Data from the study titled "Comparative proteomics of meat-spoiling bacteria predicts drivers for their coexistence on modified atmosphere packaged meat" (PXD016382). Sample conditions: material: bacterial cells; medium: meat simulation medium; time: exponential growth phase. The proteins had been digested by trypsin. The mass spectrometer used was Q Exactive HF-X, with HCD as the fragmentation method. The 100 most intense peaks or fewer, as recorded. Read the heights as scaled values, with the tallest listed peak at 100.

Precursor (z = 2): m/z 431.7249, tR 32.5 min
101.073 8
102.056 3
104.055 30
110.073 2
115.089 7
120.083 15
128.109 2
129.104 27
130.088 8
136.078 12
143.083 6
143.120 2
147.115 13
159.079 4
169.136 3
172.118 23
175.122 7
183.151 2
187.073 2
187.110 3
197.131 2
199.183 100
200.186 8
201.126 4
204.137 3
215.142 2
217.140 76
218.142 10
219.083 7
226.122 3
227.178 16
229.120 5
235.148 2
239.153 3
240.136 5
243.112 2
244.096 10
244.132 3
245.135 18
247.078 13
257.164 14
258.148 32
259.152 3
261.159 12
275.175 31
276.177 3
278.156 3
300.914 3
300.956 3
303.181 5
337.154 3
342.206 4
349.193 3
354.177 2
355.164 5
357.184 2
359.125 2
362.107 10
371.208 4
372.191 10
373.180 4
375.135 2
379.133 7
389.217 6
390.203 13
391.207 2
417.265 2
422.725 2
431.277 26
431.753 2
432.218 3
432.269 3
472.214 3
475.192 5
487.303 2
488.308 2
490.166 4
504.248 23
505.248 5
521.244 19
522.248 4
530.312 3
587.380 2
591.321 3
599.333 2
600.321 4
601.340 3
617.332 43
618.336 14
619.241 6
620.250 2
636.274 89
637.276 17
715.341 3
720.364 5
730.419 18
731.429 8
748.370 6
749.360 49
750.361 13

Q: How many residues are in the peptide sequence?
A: Its length is 7 residues.

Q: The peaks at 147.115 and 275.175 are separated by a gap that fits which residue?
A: Measured gap 128.060 versus residue mass 128.059: a match to glutamine (Q).

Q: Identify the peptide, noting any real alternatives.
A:
- IIDMDQK - very strong

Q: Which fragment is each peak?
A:
101.073  immonium Q
104.055  immonium M
129.104  y1-H2O
130.088  y1-NH3
147.115  y1
199.183  a2
200.186  a2 isotope
201.126  int ID-CO
219.083  int DM-CO
227.178  b2
229.120  int ID
244.096  int DQ
247.078  int DM
257.164  y2-H2O
258.148  y2-NH3
259.152  y2-NH3 isotope
275.175  y2
276.177  y2 isotope
342.206  b3
362.107  int DMD
372.191  y3-H2O
373.180  y3-NH3
375.135  int MDQ
390.203  y3
391.207  y3 isotope
422.725  prec-H2O++
475.192  int IDMD
490.166  int DMDQ
521.244  y4
522.248  y4 isotope
619.241  y5-NH3
620.250  y5-NH3 isotope
636.274  y5
637.276  y5 isotope
749.360  y6
750.361  y6 isotope